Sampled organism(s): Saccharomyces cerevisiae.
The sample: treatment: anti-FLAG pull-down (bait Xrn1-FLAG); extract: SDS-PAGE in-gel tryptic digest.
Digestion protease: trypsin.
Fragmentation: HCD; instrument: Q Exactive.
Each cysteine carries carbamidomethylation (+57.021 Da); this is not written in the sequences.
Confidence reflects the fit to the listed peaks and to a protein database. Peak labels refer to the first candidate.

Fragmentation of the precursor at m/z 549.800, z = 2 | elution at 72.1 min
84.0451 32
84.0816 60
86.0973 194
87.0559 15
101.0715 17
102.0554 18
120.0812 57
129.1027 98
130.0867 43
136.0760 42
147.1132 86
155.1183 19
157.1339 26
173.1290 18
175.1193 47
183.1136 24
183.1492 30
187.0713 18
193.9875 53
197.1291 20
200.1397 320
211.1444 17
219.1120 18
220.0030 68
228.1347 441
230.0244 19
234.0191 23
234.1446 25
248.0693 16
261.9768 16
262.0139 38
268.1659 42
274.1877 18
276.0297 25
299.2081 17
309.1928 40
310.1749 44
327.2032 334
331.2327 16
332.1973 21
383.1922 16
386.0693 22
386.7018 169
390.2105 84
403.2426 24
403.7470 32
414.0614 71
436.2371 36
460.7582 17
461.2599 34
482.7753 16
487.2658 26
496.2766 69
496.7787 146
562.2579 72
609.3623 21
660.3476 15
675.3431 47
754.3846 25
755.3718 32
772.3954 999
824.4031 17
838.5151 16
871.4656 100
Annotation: 175.1193: y(1); 390.2105: y(3); 562.2579: y(5); 675.3431: y(6); 772.3954: y(7); 386.7018: y(7)++; 871.4656: y(8); 436.2371: y(8)++; 228.1347: b(2); 327.2032: b(3); 754.3846: y(7)-H2O; 755.3718: y(7)-NH3; 309.1928: b(3)-H2O; 310.1749: b(3)-NH3; 87.0559: a(1); 200.1397: a(2); 299.2081: a(3); 183.1492: internal PL-CO; 197.1291: internal VP; 211.1444: internal PL; 268.1659: internal PLG; 383.1922: internal PLGD; 84.0451: Q-NH3 immonium; 86.0973: L/I immonium; 101.0715: Q immonium
Leading candidate: NLVPLGDSQR
Match probability: 0.99
Runners-up: none found
Modifications: none | Elemental formula: C46H79N15O16 | Calculated monoisotopic mass: 1097.5829 Da | Share of listed intensity explained: 70% | Bonds covered: 6 of 9 | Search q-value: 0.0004 | Species: Saccharomyces cerevisiae